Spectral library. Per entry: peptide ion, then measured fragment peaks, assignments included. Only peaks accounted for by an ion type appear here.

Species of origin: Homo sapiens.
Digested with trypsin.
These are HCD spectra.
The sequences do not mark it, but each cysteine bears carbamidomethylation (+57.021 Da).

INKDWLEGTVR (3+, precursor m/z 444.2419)
- 432.257;100 <y4>
- 561.299;95 <y5>
- 175.119;88 <y1>
- 975.493;43 <y8>
- 543.289;42 <y5-H2O>
- 860.460;42 <y7>
- 674.378;26 <y6>
- 159.092;25 <imm. W>
- 173.128;22 <int. TV-CO>
- 257.160;18 <y2-NH3>
- 158.093;11 <y1-NH3>
- 274.187;10 <y2>
- 375.235;10 <y3>
- 302.114;9 <int. DW>
- 201.124;9 <int. TV>
- 102.055;8 <imm. E>
- 471.253;8 <b4>
- 414.240;7 <y4-H2O>
Confidence: 99%

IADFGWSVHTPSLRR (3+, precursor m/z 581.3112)
- 779.902;100 <y13(2+)+i>
- 779.401;91 <y13(2+)>
- 814.919;80 <y14(2+)>
- 721.887;73 <y12(2+)>
- 648.353;58 <y11(2+)>
- 157.134;40 <a2>
- 185.129;39 <b2>
- 120.081;25 <imm. F>
- 300.155;23 <b3>
- 175.119;22 <y1>
- 526.804;20 <y9(2+)>
- 620.342;14 <y10(2+)+i>
- 619.844;14 <y10(2+)>
- 110.072;14 <imm. H>
Confidence: 99%

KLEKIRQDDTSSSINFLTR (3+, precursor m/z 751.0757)
- 745.402;100 <precursor-NH3(3+)>
- 1005.520;94 <y17(2+)>
- 1062.062;73 <y18(2+)>
- 563.817;37 <b9(2+)>
- 650.365;34 <y5>
- 1125.591;32 <y10>
- 745.072;32 <precursor-H2O(3+)>
- 940.995;27 <y16(2+)>
- 937.518;25 <y8>
- 876.948;24 <y15(2+)>
- 850.479;20 <y7>
- 1024.542;19 <y9>
- 506.303;19 <b8(2+)>
- 614.338;18 <b10(2+)>
- 763.448;17 <y6>
- 1240.622;15 <y11>
- 820.402;14 <y14(2+)>
- 997.013;14 <y17-NH3(2+)>
- 701.373;13 <b12(2+)>
- 736.387;12 <b13-H2O(2+)+i>
- 175.119;12 <y1>
- 708.380;12 <y18(3+)>
- 744.891;11 <b13(2+)>
- 657.855;11 <b11(2+)>
- 536.321;10 <y4>
- 735.888;10 <b13-H2O(2+)>
- 242.187;9 <b2>
- 555.302;9 <b9-NH3(2+)>
- 858.441;8 <b15(2+)>
- 371.229;7 <b3>
Confidence: 99%